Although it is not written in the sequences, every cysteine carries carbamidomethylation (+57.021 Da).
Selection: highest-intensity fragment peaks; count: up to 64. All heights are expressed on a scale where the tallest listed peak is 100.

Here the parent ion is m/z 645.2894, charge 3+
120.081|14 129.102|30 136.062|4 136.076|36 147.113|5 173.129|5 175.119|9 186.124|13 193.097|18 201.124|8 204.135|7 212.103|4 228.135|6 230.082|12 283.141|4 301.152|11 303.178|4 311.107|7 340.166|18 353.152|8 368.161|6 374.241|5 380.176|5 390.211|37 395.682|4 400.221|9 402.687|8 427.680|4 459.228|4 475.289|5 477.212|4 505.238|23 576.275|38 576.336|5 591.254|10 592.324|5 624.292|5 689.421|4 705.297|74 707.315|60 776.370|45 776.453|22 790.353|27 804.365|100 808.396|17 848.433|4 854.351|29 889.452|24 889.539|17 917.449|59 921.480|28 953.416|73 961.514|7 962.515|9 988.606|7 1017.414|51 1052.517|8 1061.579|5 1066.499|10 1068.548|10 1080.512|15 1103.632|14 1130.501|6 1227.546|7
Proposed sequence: DRDGFNVIYM[Oxidation]MADSGAR
Reliability: 0.98
Formula: C80H124N24O28S2 | Mass error: +0.3 ppm | Explained intensity: 70% | Cleavages seen: 11 of 16 | Measured neutral mass: 1932.846 Da | Order not shown by the fragments: D1-F5, G15-A16
Interpreted peaks:
120.081|14[imm(F)] 129.102|30[none] 136.062|4[none] 136.076|36[imm(Y)] 147.113|5[none] 173.129|5[none] 175.119|9[y1] 186.124|13[none] 193.097|18[none] 201.124|8[none] 204.135|7[none] 212.103|4[none] 228.135|6[none] 230.082|12[none] 283.141|4[none] 301.152|11[none] 303.178|4[y3] 311.107|7[int(YM[Oxidation])] 340.166|18[none] 353.152|8[b6++] 368.161|6[none] 374.241|5[none] 380.176|5[none] 390.211|37[y4] 395.682|4[y8-CH4SO++] 400.221|9[none] 402.687|8[b7++] 427.680|4[y8++] 459.228|4[b8++] 475.289|5[none] 477.212|4[none] 505.238|23[y5] 576.275|38[y6] 576.336|5[none] 591.254|10[b5] 592.324|5[none] 624.292|5[none] 689.421|4[none] 705.297|74[b6] 707.315|60[y7] 776.370|45[a7] 776.453|22[none] 790.353|27[y8-CH4SO] 804.365|100[b7] 808.396|17[none] 848.433|4[none] 854.351|29[y8] 889.452|24[a8] 889.539|17[none] 917.449|59[b8] 921.480|28[none] 953.416|73[y9-CH4SO] 961.514|7[none] 962.515|9[none] 988.606|7[none] 1017.414|51[y9] 1052.517|8[a9] 1061.579|5[none] 1066.499|10[y10-CH4SO] 1068.548|10[none] 1080.512|15[b9] 1103.632|14[none] 1130.501|6[y10] 1227.546|7[b10]

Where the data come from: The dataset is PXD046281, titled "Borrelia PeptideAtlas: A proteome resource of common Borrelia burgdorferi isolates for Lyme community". Source species: Borreliella burgdorferi. Sample conditions: run type: fraction series; strain: B31-5A4; extract: total proteome, high pH reversed-phase fractionation; fraction: fraction 4.